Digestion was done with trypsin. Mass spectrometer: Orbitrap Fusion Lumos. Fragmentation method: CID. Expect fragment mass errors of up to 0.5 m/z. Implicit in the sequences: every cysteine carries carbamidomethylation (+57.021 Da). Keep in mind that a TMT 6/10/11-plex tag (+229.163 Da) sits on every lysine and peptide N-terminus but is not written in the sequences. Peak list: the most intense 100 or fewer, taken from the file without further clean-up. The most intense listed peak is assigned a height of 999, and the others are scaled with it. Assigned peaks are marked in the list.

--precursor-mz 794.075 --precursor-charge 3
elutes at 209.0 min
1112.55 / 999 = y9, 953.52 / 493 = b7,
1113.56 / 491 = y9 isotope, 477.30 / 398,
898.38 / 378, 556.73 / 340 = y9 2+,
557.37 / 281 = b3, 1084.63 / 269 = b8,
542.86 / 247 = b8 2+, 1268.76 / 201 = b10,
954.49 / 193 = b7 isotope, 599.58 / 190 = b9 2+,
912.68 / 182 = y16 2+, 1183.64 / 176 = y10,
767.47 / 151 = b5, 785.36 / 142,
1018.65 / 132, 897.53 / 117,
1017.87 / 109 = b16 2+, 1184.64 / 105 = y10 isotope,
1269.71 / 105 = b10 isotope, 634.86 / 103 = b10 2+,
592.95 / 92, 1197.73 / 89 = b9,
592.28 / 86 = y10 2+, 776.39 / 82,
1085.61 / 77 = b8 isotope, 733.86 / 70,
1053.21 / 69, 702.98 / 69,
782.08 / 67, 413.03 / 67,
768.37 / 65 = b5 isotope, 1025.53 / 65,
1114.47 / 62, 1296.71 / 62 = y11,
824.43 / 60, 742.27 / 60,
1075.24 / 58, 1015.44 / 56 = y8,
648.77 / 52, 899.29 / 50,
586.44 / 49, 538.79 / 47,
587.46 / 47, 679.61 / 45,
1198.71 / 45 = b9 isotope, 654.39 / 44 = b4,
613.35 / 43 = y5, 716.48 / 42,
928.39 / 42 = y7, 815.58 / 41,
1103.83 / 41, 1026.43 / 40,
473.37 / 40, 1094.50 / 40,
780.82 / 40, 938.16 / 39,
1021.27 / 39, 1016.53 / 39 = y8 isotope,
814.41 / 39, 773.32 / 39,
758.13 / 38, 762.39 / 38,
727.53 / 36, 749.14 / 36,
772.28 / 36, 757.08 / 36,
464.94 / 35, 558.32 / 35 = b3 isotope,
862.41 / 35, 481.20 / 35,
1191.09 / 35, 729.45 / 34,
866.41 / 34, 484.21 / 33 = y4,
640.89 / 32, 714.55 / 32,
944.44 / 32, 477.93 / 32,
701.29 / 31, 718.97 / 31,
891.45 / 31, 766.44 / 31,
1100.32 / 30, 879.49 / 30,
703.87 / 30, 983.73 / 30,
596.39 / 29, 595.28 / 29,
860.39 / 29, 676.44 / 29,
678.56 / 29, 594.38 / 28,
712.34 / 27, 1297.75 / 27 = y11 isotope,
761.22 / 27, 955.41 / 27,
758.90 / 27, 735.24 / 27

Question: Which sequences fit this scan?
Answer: LVDPLGEMLAPSWEEHATR 0.99

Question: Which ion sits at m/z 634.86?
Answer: Ion: b10 2+. m/z: 634.86. Corresponds to the first 10 residues (LVDPLGEMLA), charge 2+.

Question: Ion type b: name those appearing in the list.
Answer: b3, b4, b5, b7, b8, b9, b10 and b16.

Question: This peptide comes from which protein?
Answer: Phosphoacetylglucosamine mutase (Pgm3, A6I1U8), residues 75 to 93.

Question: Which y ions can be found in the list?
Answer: y4, y5, y7, y8, y9, y10, y11 and y16.